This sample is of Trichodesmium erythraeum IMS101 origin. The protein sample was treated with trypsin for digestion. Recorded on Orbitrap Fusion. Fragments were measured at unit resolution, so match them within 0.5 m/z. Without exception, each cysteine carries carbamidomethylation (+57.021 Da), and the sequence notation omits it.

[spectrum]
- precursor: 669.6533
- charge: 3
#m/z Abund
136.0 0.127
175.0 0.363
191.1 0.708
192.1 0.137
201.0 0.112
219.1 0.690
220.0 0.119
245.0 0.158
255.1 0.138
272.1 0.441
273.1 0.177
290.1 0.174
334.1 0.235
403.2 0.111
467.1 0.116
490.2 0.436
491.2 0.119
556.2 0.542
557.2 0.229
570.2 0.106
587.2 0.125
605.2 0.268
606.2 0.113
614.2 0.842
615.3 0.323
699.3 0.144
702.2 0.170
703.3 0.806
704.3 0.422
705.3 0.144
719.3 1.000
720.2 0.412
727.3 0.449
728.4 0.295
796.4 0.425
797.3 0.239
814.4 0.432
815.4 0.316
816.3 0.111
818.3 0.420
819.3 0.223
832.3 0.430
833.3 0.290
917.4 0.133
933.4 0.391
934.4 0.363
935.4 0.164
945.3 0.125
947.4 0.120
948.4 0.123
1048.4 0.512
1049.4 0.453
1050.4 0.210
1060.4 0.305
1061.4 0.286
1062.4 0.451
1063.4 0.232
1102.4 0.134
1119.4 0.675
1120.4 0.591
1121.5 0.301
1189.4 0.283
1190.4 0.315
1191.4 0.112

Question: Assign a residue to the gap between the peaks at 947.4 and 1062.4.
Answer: Gap of 115.0 observed, consistent with residue mass 115.0 for aspartate (D).

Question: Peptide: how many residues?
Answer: Its length is 17 residues.

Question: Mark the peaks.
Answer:
- 136.0: b(2)++
- 175.0: y(1)
- 290.1: y(2)
- 403.2: y(3)
- 467.1: b(4)-H2O
- 490.2: y(4)
- 491.2: y(4) M+1
- 587.2: y(5)-H2O
- 605.2: y(5)
- 606.2: y(5) M+1
- 614.2: b(5)
- 615.3: b(5) M+1
- 699.3: a(6)
- 702.2: y(6)-NH3 or b(12)++
- 719.3: y(6)
- 720.2: y(6) M+1
- 727.3: b(6)
- 796.4: b(7)-H2O
- 814.4: b(7)
- 818.3: y(7)
- 819.3: y(7) M+1
- 945.3: b(8)
- 947.4: y(8)
- 1060.4: b(9)
- 1062.4: y(9)
- 1063.4: y(9) M+1
- 1189.4: b(10)

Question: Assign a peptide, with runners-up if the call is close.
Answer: RNLTEISMDEVNDSIDR - 0.99

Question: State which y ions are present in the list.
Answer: y1, y2, y3, y4, y5, y6, y7, y8 and y9.

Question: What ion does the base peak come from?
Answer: mz=719.3; ion=y(6); description=the last 6 residues (NDSIDR), charge 1+